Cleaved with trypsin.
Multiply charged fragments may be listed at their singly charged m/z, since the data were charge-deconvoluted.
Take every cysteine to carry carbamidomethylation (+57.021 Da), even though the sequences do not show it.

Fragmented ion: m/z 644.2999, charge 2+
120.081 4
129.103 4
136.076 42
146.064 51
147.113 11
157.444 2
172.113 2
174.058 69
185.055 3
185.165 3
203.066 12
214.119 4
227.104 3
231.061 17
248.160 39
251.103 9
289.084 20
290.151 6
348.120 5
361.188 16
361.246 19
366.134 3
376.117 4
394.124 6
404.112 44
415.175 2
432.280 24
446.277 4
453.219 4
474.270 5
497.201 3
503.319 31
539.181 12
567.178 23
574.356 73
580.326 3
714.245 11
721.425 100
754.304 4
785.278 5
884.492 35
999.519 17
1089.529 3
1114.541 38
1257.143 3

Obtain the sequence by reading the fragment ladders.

With a charge of 2+, the precursor at m/z 644.2999 amounts to 1286.585 Da as a neutral molecule.

Reading from the C-terminal end, the y series starts at water plus a proton (19.018):
y1 147.113: +128.095 = K
y2 248.160: +101.047 = T
y3 361.246: +113.086 = L/I
y4 432.280: +71.034 = A
y5 503.319: +71.039 = A
y6 574.356: +71.037 = A
y7 721.425: +147.069 = F
y8 884.492: +163.067 = Y
y9 999.519: +115.027 = D
y10 1114.541: +115.022 = D
Between the last y ion and the whole peptide (MH+): 173.05 = M with the terminal +42.01

b ladder, starting at 1.007 for a proton, read from the N-terminus:
b1 174.058: +173.051 = M with the terminal +42.01
b2 289.084: +115.026 = D
b3 404.112: +115.028 = D
b4 567.178: +163.066 = Y
b5 714.245: +147.067 = F
b6 785.278: +71.033 = A

Answer: the peptide is [Acetyl]-MDDYFAAAITK, with calculated mass 1286.585 Da. Note that the steps do not separate L from I.

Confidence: confident, 99%
Ions assigned: 147.113 y1 | 248.160 y2 | 361.246 y3 | 432.280 y4 | 503.319 y5 | 574.356 y6 | 721.425 y7 | 884.492 y8 | 999.519 y9 | 1114.541 y10 | 174.058 b1 | 289.084 b2 | 404.112 b3 | 567.178 b4 | 714.245 b5 | 785.278 b6 | 129.103 y1-H2O | 146.064 a1 | 376.117 a3 | 539.181 a4 | 203.066 DD-CO internal | 214.119 AAA internal | 231.061 DD internal | 290.151 FAA internal | 361.188 FAAA internal | 394.124 DDY internal | 497.201 DYFA internal | 120.081 imm. F | 136.076 imm. Y